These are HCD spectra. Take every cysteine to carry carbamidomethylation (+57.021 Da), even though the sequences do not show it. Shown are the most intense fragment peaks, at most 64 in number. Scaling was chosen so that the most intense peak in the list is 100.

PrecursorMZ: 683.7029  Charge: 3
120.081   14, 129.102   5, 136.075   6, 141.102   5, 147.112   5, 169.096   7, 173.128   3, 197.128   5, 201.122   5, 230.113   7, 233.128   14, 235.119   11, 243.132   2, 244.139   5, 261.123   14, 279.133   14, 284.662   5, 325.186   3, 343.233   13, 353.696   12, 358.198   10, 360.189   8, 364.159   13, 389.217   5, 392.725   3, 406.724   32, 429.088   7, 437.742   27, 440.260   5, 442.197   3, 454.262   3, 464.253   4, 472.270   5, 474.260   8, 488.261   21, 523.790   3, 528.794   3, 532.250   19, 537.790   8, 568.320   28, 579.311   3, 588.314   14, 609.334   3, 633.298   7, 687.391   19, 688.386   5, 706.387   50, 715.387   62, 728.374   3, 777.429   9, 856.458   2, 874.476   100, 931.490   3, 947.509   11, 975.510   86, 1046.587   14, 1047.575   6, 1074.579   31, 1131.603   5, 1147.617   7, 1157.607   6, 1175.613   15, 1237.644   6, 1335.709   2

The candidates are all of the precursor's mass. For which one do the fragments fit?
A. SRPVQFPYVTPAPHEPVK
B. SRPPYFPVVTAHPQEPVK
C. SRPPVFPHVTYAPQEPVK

Final answer: A, SRPVQFPYVTPAPHEPVK. b and y ions that find a matching peak: 24 for A, 4 for B and 6 for C.

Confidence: 0.99
Annotation: Imm-F 120.081; y1-H2O 129.102; Imm-Y 136.075; internal PA-CO 141.102; y1 147.112; internal PA 169.096; internal VT-CO 173.128; internal PV 197.128; internal VT 201.122; internal PY-CO 233.128; internal PH 235.119; b2 244.139; internal PY 261.123; b5++ 284.662; internal PVQ 325.186; y3 343.233; y6++ 353.696; b6++ 358.198; internal PYV 360.189; internal PHE 364.159; y7++ 389.217; b7++ 406.724; y8++ 437.742; b4 440.260; y4-H2O 454.262; y4 472.270; b8++ 488.261; internal PAPHE 532.250; b9++ 537.790; b5 568.320; b10-H2O++ 579.311; b10++ 588.314; y5 609.334; a6 687.391; y6-H2O 688.386; y6 706.387; b6 715.387; y7 777.429; y8-H2O 856.458; y8 874.476; a8 947.509; b8 975.510; b9 1074.579; a10 1147.617; b10-H2O 1157.607; b10 1175.613; y11 1237.644